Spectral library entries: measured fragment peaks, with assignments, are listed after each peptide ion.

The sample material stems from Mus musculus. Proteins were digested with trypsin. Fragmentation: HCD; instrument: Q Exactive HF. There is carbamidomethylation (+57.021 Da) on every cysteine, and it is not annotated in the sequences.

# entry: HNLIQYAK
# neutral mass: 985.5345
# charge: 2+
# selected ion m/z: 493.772
m/z	Intensität	Zuordnung
120.081	50
129.102	100	y(1)-H2O
130.086	60	y(1)-NH3
136.075	84	immonium Y
141.102	5
143.117	6
147.112	75	y(1)
158.092	19
173.128	21
175.118	50
200.138	18	y(2)-H2O
201.123	10	y(2)-NH3
206.100	9
207.087	27
207.111	9	internal YA-CO
215.114	9
218.149	46	y(2)
223.114	10
228.134	25	internal NL
232.140	33
235.081	17	b(2)-NH3
235.107	11	internal YA
242.149	12	internal IQ
244.164	6
251.121	11
252.107	70	b(2)
260.195	26
264.133	5
303.672	6	b(5)^2+
341.218	17	internal NLI
347.181	24	b(3)-H2O
347.230	15
355.233	11	internal LIQ
358.183	11
361.184	5
363.165	5	internal QYA
365.190	39	b(3)
381.210	28	y(3)
448.215	14
450.281	6	a(4)
464.298	25
471.266	5
472.244	5
476.278	26
478.276	41	b(4)
491.261	5	y(4)-H2O
509.269	16	y(4)
528.244	6
545.265	75
606.332	40	b(5)
607.322	17
622.354	12	y(5)
628.301	6
639.355	14
650.822	23
651.322	24
708.329	17
735.442	13	y(6)
741.403	5	a(6)
758.433	20
769.395	11	b(6)
786.427	19
849.480	24	y(7)
943.465	12
How sure: confident

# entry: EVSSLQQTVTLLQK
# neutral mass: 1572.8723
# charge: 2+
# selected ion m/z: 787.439
m/z	Intensität	Zuordnung
120.080	39
125.071	10
126.378	10
129.065	10
129.102	84	y(1)-H2O
130.086	19	y(1)-NH3
136.075	21
147.112	58	y(1)
156.101	10
159.091	9
169.133	33
173.128	18
175.118	64
183.112	38
183.146	10
185.163	15
197.128	20
201.122	100	a(2)
211.107	14	b(2)-H2O
215.139	13
222.708	30
222.731	11
226.118	15
229.117	15	b(2)
235.118	18
242.148	18
244.164	17
251.119	19
258.145	16	y(2)-NH3
270.144	9
275.169	38	y(2)
279.114	10
298.137	13	b(3)-H2O
304.964	13
336.135	11
349.147	14
353.080	9
367.160	21
380.168	18
385.171	12	b(4)-H2O
388.253	42	y(3)
453.248	9
501.336	14	y(4)
508.428	10
532.112	9
602.381	51	y(5)
628.341	19
628.788	9
701.146	10
701.448	12	y(6)
722.838	17
766.423	11
777.890	13
930.555	37	y(8)
1041.592	12	y(9)-NH3
1058.615	13	y(9)
1099.499	10
1171.700	10	y(10)
How sure: confident

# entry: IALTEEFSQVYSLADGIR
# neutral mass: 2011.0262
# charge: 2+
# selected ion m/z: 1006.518
m/z	Intensität	Zuordnung
120.080	28	immonium F
129.102	6
130.086	5
136.076	31	immonium Y
147.112	14
157.133	19	a(2)
159.092	6
173.127	6
175.118	54	y(1)
185.091	18
185.128	68	b(2)
187.143	8	internal LT-CO
197.128	15	internal LT-H2O
213.087	7	internal TE-H2O
215.138	22	internal LT
216.097	6	internal SQ
231.096	20	internal TE
232.139	22
244.164	6
256.129	40
268.164	8	internal ALT-H2O
286.174	7	internal ALT
288.133	9
288.204	7	y(2)
298.212	16	b(3)
304.969	14
326.169	9	internal LTE-H2O
327.166	49
344.181	6	internal LTE
345.223	100	y(3)
360.138	23	internal TEE
397.208	7
398.203	34
415.218	9	internal ALTE
460.247	9	y(4)
505.233	8
527.245	18
531.286	18	y(5)
544.260	6
545.265	6
598.289	5
644.371	9	y(6)
731.400	36	y(7)
894.464	72	y(8)
902.514	5
948.434	32
993.535	34	y(9)
997.992	6	parent-NH3^2+
1058.599	9
1065.555	27
1066.571	6
1121.600	28	y(10)
1129.636	6
1208.620	60	y(11)
1257.679	16
1355.688	44	y(12)
1385.743	9
1386.728	6
1456.762	7
1467.732	7
1484.743	27	y(13)
1613.765	21	y(14)
1714.793	16
1715.825	7
How sure: confident

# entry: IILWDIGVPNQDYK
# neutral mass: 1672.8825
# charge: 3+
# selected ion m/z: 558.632
m/z	Intensität	Zuordnung
120.081	100
129.102	76	y(1)-H2O
130.065	9
130.086	39	y(1)-NH3
136.075	45	immonium Y
141.101	6
143.117	6
147.113	42	y(1)
158.093	7
159.077	6
159.092	26	immonium W
159.113	21
169.133	10
171.112	8
173.128	8
175.118	42
177.101	6
183.149	7
185.129	10
185.164	17
187.088	6
187.106	10
195.111	6
197.127	10
199.180	46	a(2)
201.123	19
204.134	21
205.097	6
212.103	25
213.159	9
221.128	7
227.174	43	b(2)
233.164	8
237.122	11
245.129	6
249.122	8
261.157	10
270.179	7	internal IGV
272.172	9
284.198	8
286.140	6	internal DIG
288.201	6
298.140	6
300.166	7
302.113	9
304.983	9
310.175	39	y(2)
340.162	6	internal PNQ
340.258	7	b(3)
345.224	10
358.130	8
376.258	10
382.680	19	y(6)^2+
415.196	23	internal LWD
435.272	7
455.187	37	internal PNQD
458.306	7
572.371	6
641.361	9	b(5)
662.390	9
667.301	22	y(5)
747.326	6	y(6)-NH3
764.354	79	y(6)
811.465	6	b(7)
How sure: confident